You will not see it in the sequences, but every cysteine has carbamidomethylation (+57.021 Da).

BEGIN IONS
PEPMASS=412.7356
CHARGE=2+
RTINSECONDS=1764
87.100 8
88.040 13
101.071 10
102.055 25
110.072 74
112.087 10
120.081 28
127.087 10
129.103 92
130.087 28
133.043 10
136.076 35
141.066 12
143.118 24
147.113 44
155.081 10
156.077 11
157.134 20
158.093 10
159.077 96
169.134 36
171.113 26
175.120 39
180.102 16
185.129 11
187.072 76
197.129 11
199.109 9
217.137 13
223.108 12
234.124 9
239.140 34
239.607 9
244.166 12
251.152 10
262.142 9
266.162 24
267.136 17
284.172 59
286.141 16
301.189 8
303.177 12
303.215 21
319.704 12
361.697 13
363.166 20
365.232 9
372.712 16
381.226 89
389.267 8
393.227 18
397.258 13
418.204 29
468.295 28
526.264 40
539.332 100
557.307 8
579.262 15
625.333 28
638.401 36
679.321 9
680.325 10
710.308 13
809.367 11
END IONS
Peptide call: DAVAAIHK
Estimated confidence: 99%
Mods: none | Taxon: Bombyx mori | Precursor neutral mass: 823.457 Da
What each peak is: 147.113 y1, 284.172 y2, 397.258 y3, 468.295 y4, 539.332 y5, 638.401 y6, 319.704 y6 2+, 187.072 b2, 286.141 b3, 129.103 y1-H2O, 130.087 y1-NH3, 266.162 y2-H2O, 88.040 a1, 159.077 a2, 393.227 internal AAIH, 110.072 imm. H

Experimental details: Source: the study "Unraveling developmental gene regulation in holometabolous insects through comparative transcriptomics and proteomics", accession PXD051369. Sample source (organism): Bombyx mori. The sample: material: whole animal; time: pupa, day 3 post-pupation; stage: pupa. The sample was digested using trypsin. How were the spectra acquired? On Orbitrap Exploris 480, using HCD.